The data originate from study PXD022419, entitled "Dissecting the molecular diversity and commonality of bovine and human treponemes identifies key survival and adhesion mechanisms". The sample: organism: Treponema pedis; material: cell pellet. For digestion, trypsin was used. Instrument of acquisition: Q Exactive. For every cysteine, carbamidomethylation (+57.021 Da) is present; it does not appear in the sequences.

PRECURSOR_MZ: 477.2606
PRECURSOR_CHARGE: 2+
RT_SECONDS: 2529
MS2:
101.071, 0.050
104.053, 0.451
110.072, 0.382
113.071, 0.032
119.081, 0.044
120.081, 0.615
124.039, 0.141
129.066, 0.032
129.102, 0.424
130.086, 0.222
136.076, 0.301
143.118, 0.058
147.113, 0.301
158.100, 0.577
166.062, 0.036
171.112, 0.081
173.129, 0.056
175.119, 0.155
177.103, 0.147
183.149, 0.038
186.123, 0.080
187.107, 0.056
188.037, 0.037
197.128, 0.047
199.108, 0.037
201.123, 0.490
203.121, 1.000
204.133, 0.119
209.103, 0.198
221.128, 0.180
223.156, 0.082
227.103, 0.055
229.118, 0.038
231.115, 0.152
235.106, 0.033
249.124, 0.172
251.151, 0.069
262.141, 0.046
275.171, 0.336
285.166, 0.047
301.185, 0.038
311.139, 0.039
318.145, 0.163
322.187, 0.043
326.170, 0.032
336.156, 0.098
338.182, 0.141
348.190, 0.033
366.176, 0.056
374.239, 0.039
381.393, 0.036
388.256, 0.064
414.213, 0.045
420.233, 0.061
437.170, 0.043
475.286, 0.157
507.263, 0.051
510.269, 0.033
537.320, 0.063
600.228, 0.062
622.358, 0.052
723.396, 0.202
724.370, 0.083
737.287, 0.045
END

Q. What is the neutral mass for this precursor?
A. 952.507 Da, where the mass equals 2 times (m/z − 1.00728).

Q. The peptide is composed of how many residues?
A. Number of residues: 9.

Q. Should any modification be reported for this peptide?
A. No.

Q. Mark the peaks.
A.
m/z 147.11: y1+ +K
m/z 204.13: y2+ +G
m/z 275.17: y3+ +A
m/z 388.26: y4+ +L
m/z 475.29: y5+ +S
m/z 622.36: y6+ +F
m/z 723.40: y7+ +T
m/z 231.12: b2+ +MV
m/z 129.10: y1-H2O+
m/z 130.09: y1-NH3+
m/z 186.12: y2-H2O+
m/z 187.11: y2-NH3+
m/z 203.12: a2+
m/z 101.07: internal AG-CO
m/z 129.07: internal AG
m/z 173.13: internal VT-CO
m/z 201.12: internal VT
m/z 221.13: internal TF-CO
m/z 235.11: internal FS
m/z 249.12: internal TF
m/z 318.15: internal TFS-H2O
m/z 336.16: internal TFS
m/z 348.19: internal VTF
m/z 104.05: Imm-M
m/z 120.08: Imm-F

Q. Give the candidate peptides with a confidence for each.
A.
- MVTFSLAGK | confident, 99%

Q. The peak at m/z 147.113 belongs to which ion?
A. It is y1+ at m/z 147.113: the last residue (K), charge 1+.